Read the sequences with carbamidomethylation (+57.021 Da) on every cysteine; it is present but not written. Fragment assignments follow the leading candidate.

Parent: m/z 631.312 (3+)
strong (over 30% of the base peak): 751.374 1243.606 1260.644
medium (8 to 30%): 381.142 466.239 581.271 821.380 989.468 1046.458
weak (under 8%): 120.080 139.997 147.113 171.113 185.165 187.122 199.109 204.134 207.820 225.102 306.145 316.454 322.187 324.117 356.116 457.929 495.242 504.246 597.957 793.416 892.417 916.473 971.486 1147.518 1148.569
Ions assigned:
147.11: y1 +K
204.13: y2 +G
821.38: y7
892.42: y8 +A
989.47: y9 +P
495.24: y9^2
199.11: b2 +TP
504.25: b5 +SAF
171.11: a2
120.08: immonium F
Interpretation: TPSAFLQTGPATDHTYGK
Assignment confidence: strong
Modified residues: none
Elemental formula: C84H126N22O28
Calculated monoisotopic mass: 1890.9112 Da
Explained intensity: 18%
Backbone bonds with an ion: 7 of 17
Organism: Trichoplusia ni

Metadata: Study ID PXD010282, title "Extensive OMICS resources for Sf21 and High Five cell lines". Organisms in this study: Spodoptera frugiperda and Trichoplusia ni. The protease here was trypsin. These are deconvoluted peaks, so an ion of higher charge, the precursor included, can appear at its 1+ m/z.